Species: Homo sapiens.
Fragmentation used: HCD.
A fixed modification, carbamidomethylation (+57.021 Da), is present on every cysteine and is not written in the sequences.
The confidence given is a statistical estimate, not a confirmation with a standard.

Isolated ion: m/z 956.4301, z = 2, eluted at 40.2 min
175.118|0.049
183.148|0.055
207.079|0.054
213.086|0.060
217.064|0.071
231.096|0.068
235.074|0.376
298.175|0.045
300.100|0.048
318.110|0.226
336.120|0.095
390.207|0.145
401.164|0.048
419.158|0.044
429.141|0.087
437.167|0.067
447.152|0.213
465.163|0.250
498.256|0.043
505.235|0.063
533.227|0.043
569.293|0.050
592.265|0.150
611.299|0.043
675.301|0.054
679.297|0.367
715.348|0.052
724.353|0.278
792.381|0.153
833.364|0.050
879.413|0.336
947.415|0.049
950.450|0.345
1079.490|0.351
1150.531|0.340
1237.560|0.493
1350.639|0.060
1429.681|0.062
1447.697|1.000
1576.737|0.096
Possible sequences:
1. M[Oxidation]STEPLSAEASLSSDSQR (prob. 99%)
Modifications: oxidation on M1
Formula: C75H126N22O34S
Precursor mass error: -3.7 ppm
Intensity explained: 95%
Bonds covered: 15 of 17
Precursor neutral mass: 1910.846 Da
Residues the ladder does not order: M1-S2, S16-Q17
Peak assignments: y14 1447.697, y12 1237.560, b2 235.074, y6 679.297, y10 1079.490, y9 950.450, y11 1150.531, y8 879.413, y14²⁺ 724.353, b4 465.163, b3-H2O 318.110, b4-H2O 447.152, y7 792.381, y5 592.265, y3 390.207, y15 1576.737, b3 336.120, b2-H2O 217.064, int TE 231.096, a4 437.167, y4 505.235, y14-H2O 1429.681, y13 1350.639, int TE-H2O 213.086, a2 207.079, b6 675.301, y14-H2O²⁺ 715.348, b8 833.364, int PLSAEA 569.293, y1 175.118, b4-CH4SO 401.164, int PLS 298.175, int PLSAE 498.256, b6-CH4SO 611.299